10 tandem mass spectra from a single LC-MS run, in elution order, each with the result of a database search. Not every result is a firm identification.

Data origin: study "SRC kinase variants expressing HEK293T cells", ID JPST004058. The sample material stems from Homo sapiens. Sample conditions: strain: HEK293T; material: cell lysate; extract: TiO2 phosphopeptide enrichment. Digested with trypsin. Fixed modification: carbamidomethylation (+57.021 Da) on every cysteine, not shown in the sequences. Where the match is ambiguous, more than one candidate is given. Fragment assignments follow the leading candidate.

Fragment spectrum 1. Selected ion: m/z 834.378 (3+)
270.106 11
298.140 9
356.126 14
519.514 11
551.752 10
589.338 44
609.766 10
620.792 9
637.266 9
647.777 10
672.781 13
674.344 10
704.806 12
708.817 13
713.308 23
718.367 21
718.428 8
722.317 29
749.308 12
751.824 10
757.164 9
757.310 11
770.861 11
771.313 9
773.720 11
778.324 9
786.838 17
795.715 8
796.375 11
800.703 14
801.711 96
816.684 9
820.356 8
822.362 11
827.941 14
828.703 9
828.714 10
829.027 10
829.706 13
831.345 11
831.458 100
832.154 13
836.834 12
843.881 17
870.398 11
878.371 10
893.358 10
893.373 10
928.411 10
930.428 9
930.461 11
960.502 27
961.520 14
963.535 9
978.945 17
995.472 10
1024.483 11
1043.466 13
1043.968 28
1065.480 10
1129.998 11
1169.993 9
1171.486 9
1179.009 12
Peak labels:
589.338,y5
718.367,y6 +E
831.458,y7 +L
960.502,y8 +E
928.411,y16²⁺
978.945,y17²⁺ +T
1043.466,y18²⁺ +E
609.766,b11²⁺
771.313,b14²⁺ +GS[Phospho]V
820.356,y14-NH3²⁺
270.106,b3-H2O
672.781,b13-H3PO4²⁺
722.317,b14-H3PO4²⁺
786.838,b15-H3PO4²⁺
801.711,precursor-H3PO4³⁺
828.703,precursor-NH3³⁺
1043.968,y18²⁺ M+1
Interpretation: ASEQETAKEEDGS[Phospho]VELESQVQK
How sure: strong
Other possibilities: ASEQET[Phospho]AKEEDGSVELESQVQK (very weak)
Too few site-determining ions to place the modification firmly.
Modifications: phosphorylation on S13; Formula: C98H162N27O47P; Calculated monoisotopic mass: 2500.0854 Da; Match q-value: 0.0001; Protein: Protein ARK2N (ARK2N, Q96B23); Measured neutral mass: 2500.112 Da; Order not fixed by the main ion series: A1-Q4, A7-D11, G12-V14, S18-K22

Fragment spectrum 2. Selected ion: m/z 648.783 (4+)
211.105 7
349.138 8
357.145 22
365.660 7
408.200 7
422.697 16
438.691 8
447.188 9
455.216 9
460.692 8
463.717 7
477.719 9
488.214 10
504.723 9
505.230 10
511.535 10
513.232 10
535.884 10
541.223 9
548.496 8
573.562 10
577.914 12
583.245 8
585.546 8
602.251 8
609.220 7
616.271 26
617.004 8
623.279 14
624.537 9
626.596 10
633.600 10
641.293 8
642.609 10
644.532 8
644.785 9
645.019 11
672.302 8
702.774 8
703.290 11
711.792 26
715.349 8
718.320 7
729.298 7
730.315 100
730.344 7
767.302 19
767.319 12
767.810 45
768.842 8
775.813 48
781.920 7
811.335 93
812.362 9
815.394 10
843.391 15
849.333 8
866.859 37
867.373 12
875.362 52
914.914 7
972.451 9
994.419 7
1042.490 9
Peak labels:
711.792,y10²⁺
775.813,y11²⁺ +Q
811.335,y12²⁺ +A
541.223,y12³⁺
875.362,y13²⁺ +Q
488.214,b4
616.271,b5 +Q
730.315,b6 +N
365.660,b6²⁺
843.391,b7 +L
1042.490,b9 +QA
702.774,y10-H2O²⁺
767.302,y11-NH3²⁺
866.859,y13-NH3²⁺
357.145,b6-NH3²⁺
477.719,b8-NH3²⁺
513.232,b9-NH3²⁺
641.293,b11-H2O²⁺
644.532,precursor-NH3⁴⁺
644.785,precursor-NH3⁴⁺ M+1
Interpretation: DRDTQNLQAQEEEREFY[Phospho]NAR
How sure: strong
Modifications: phosphorylation on Y17; Formula: C103H159N34O43P; Calculated monoisotopic mass: 2591.1038 Da; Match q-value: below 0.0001; Protein: Smad nuclear-interacting protein 1 (SNIP1, Q8TAD8); Measured neutral mass: 2591.103 Da; Order not fixed by the main ion series: D1-T4, E11-R20

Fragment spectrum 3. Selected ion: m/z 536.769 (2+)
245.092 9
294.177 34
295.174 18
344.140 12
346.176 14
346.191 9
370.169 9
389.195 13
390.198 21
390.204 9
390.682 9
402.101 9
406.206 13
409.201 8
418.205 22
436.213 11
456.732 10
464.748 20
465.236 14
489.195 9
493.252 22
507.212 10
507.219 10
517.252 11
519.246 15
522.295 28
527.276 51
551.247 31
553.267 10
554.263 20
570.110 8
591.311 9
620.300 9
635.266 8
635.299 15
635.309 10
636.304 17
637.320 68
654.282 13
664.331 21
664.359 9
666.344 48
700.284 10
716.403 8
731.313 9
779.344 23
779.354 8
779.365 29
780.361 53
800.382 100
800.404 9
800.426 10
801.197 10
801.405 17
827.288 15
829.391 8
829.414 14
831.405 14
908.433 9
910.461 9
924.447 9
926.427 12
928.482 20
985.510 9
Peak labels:
294.177,y2 +FK
409.201,y3 +D
522.295,y4 +L
637.320,y5 +D
800.382,y6 +Y
928.482,y7 +K
464.748,y7²⁺
985.510,y8 +G
493.252,y8²⁺
436.213,b4
551.247,b5 +D
664.331,b6 +L
779.354,b7 +D
926.427,b8 +F
620.300,y5-NH3
910.461,y7-H2O
418.205,b4-H2O
908.433,b8-H2O
507.212,YDLD internal
Interpretation: SGKYDLDFK
How sure: very strong
Modifications: none; Formula: C49H73N11O16; Calculated monoisotopic mass: 1071.5237 Da; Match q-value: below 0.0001; Protein: Alpha-enolase (ENO1, P06733); Measured neutral mass: 1071.523 Da; Order not fixed by the main ion series: none

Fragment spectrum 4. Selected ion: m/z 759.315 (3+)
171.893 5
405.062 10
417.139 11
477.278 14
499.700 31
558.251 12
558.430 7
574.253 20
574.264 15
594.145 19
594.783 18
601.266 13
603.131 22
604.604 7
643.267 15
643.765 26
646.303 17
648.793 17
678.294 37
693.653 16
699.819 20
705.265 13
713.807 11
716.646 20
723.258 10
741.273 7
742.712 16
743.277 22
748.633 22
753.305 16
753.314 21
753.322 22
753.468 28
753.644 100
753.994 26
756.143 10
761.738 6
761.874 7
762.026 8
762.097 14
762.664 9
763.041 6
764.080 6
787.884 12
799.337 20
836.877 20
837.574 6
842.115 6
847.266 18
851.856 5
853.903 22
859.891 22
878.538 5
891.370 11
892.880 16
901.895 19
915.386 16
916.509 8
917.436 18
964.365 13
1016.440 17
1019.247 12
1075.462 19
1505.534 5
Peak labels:
643.267,y9²⁺
699.819,y10²⁺ +L
836.877,y12²⁺ +HH
1016.440,y15²⁺ +TEE
741.273,b6
574.264,b9²⁺ +HLR
753.305,b11²⁺ +DY[Phospho]
892.880,y13-NH3²⁺
723.258,b6-H2O
753.314,precursor-H2O³⁺
753.644,precursor-NH3³⁺
Interpretation: EDTEEHHLRDY[Phospho]FEQYGK
How sure: weak
Other possibilities: EDTEEHHLRDYFEQY[Phospho]GK (weak)
Too few site-determining ions to place the modification firmly.
Measured neutral mass: 2274.923 Da

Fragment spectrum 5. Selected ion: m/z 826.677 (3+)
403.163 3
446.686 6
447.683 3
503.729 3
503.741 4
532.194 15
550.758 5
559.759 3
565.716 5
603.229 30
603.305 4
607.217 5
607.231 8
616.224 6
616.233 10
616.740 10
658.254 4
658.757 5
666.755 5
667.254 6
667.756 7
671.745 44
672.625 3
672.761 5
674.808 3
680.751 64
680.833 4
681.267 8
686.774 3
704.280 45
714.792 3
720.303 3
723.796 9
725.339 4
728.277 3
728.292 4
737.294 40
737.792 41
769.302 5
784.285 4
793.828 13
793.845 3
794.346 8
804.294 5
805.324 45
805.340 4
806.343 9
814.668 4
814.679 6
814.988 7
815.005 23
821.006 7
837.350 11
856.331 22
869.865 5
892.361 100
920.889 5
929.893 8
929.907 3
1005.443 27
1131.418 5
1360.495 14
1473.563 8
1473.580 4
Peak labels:
532.194,y3 +NY[Phospho]R
603.229,y4 +A
704.280,y5 +T
805.324,y6 +T
403.163,y6²⁺
892.361,y7 +S
446.686,y7²⁺
1005.443,y8 +I
559.759,y9²⁺ +L
674.808,y11²⁺ +TE
565.716,b9²⁺
616.233,b10²⁺ +T
1360.495,b11 +E
680.751,b11²⁺
1473.580,b12 +L
737.294,b12²⁺
793.828,b13²⁺ +I
837.350,b14²⁺ +S
550.758,y9-H2O²⁺
607.231,b10-H2O²⁺
671.745,b11-H2O²⁺
728.292,b12-H2O²⁺
929.893,b16-NH3²⁺
821.006,precursor-NH3³⁺
737.792,b12²⁺ M+1
Interpretation: DGVNKDY[Phospho]EETELISTTANY[Phospho]R
How sure: strong
Modifications: phosphorylation on Y7 and phosphorylation on Y19; Formula: C98H154N26O45P2; Calculated monoisotopic mass: 2477.0037 Da; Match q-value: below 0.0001; Protein: Protein Red (IK, Q13123); Measured neutral mass: 2477.009 Da; Order not fixed by the main ion series: D1-E9, N18-R20

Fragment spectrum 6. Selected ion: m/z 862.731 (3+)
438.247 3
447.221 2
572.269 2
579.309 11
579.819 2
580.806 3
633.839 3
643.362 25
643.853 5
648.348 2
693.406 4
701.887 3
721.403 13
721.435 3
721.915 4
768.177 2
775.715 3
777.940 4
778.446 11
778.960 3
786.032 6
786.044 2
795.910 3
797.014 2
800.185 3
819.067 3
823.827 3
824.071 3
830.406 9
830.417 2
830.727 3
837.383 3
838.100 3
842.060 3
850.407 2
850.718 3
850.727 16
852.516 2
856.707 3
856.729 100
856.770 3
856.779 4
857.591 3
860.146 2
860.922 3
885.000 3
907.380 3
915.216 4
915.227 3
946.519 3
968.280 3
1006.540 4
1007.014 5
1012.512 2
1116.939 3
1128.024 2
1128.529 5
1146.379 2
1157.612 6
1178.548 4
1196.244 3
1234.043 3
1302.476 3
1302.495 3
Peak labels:
438.247,y7²⁺
946.519,y8 +A
1157.612,y10 +PN
579.309,y10²⁺
643.362,y11²⁺ +K
721.403,y13²⁺ +GV
777.940,y14²⁺ +L
885.000,y16²⁺ +DV
1128.024,y18²⁺ +Y[Phospho]Y[Phospho]
1178.548,y19²⁺ +T
786.032,y19³⁺
800.185,b5-H2O
915.216,b6-H2O
856.729,precursor-H2O³⁺
1128.529,y18²⁺ M+1
Interpretation: ETTY[Phospho]Y[Phospho]DVLGVKPNATQEELKK
How sure: strong
Modifications: phosphorylation on Y4 and phosphorylation on Y5; Formula: C108H174N26O43P2; Calculated monoisotopic mass: 2585.1703 Da; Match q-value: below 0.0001; Protein: DnaJ homolog subfamily A member 1 (DNAJA1, P31689); Measured neutral mass: 2585.171 Da; Order not fixed by the main ion series: E1-T2, D6-V7, G9-V10, P12-N13, T15-K21

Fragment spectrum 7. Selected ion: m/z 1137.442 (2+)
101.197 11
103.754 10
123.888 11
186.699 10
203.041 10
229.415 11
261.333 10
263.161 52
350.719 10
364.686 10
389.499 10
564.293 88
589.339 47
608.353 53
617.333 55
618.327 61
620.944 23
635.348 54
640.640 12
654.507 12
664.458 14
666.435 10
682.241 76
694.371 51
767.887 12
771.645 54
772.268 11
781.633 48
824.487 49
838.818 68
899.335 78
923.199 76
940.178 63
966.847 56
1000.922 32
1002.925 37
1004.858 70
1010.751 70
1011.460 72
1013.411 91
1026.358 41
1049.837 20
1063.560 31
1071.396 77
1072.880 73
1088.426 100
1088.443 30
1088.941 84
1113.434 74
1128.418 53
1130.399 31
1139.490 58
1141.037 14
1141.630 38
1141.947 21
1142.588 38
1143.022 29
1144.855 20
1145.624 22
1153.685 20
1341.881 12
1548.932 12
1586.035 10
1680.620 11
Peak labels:
1026.358,y8
564.293,b5
635.348,b6 +A
617.333,b6-H2O
1088.443,precursor-H3PO4²⁺
1128.418,precursor-H2O²⁺
Interpretation: LSYLSAPGSEY[Phospho]SMY[Phospho]STDSR
How sure: very weak
Other possibilities: LSYLSAPGSEY[Phospho]SMYS[Phospho]TDSR (very weak); LSYLS[Phospho]APGSEYSMY[Phospho]STDSR (very weak)
Too few site-determining ions to place the modification firmly.
Measured neutral mass: 2272.869 Da

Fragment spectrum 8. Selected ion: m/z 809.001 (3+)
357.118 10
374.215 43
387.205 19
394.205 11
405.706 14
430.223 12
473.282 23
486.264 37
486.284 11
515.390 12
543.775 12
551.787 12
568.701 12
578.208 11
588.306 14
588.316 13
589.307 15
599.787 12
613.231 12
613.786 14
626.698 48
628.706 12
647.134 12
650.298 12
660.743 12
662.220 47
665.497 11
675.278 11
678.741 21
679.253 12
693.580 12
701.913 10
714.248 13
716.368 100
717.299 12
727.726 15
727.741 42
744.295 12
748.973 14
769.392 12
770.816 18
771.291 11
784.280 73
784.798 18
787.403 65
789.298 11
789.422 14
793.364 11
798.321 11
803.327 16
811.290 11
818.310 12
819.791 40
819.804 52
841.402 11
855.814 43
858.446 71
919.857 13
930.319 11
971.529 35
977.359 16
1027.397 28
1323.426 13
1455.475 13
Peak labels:
374.215,y3 +AQR
473.282,y4 +V
588.306,y5 +D
716.368,y6 +Q
787.403,y7 +A
394.205,y7²⁺
858.446,y8 +A
971.529,y9 +L
486.264,y9²⁺
551.787,y10²⁺ +M
626.698,b10²⁺
1323.426,b11 +A
662.220,b11²⁺
727.741,b12²⁺ +M
784.280,b13²⁺ +L
819.804,b14²⁺ +A
769.392,y7-H2O
841.402,y8-NH3
613.231,b11-H3PO4²⁺
678.741,b12-H3PO4²⁺
770.816,b14-H3PO4²⁺
811.290,b14-NH3²⁺
803.327,precursor-NH3³⁺
387.205,AAML internal
Interpretation: ADRDESS[Phospho]PY[Phospho]AAMLAAQDVAQR
How sure: weak
Other possibilities: ADRDES[Phospho]S[Phospho]PYAAMLAAQDVAQR (very weak); ADRDES[Phospho]SPY[Phospho]AAMLAAQDVAQR (very weak)
Too few site-determining ions to place the modification firmly.
Protein: Small ribosomal subunit protein uS11 (RPS14, P62263); Measured neutral mass: 2423.981 Da

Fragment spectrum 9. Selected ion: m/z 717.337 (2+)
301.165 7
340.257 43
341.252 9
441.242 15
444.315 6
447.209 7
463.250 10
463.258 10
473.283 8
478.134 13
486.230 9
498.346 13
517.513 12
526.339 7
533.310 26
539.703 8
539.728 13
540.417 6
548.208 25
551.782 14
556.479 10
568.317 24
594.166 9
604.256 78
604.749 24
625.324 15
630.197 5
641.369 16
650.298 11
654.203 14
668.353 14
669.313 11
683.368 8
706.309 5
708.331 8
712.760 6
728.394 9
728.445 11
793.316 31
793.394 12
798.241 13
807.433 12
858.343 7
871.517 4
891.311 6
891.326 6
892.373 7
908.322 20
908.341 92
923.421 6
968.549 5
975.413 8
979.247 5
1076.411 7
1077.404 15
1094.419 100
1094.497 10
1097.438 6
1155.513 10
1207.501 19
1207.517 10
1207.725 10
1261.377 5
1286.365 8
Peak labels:
463.250,y4
793.316,y6 +SY[Phospho]
908.341,y7 +D
1094.419,y8 +W
1207.501,y9 +I
604.256,y9²⁺
340.257,b3 +LII
526.339,b4 +W
641.369,b5 +D
728.394,b6 +S
891.311,y7-NH3
1076.411,y8-H2O
1077.404,y8-NH3
1155.513,b9-H2O
498.346,a4
668.353,precursor-H3PO4²⁺
708.331,precursor-H2O²⁺
Interpretation: LIIWDSY[Phospho]TTNK
How sure: very strong
Modifications: phosphorylation on Y7; Formula: C63H97N14O22P; Calculated monoisotopic mass: 1432.6639 Da; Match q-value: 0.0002; Measured neutral mass: 1432.659 Da; Order not fixed by the main ion series: T8-K11

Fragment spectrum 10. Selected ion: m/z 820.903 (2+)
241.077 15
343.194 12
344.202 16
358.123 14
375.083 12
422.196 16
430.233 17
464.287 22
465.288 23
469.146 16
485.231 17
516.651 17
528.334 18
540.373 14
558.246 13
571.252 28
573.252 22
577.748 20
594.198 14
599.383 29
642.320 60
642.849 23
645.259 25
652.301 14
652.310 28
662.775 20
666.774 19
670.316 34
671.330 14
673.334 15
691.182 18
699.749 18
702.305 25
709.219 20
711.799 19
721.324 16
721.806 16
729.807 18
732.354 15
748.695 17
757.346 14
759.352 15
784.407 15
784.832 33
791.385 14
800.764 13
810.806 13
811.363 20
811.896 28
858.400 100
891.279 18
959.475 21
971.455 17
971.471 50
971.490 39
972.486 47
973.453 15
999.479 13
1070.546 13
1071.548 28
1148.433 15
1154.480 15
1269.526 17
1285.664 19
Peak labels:
430.233,y4
642.320,y6 +PD
757.346,y7 +D
858.400,y8 +T
971.471,y9 +L
1070.546,y10 +V
642.849,y12²⁺ +TL
571.252,b4
670.316,b5 +V
999.479,b8 +LTD
652.310,b5-H2O
971.490,a8
811.896,precursor-H2O²⁺
972.486,a8 M+1
Interpretation: LY[Phospho]TLVLTDPDAPSR
How sure: strong
Modifications: phosphorylation on Y2; Formula: C70H114N17O26P; Calculated monoisotopic mass: 1639.7859 Da; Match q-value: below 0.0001; Protein: Phosphatidylethanolamine-binding protein 1 (PEBP1, P30086); Measured neutral mass: 1639.791 Da; Order not fixed by the main ion series: L1-Y2, T3-L4, P9-D10, A11-R14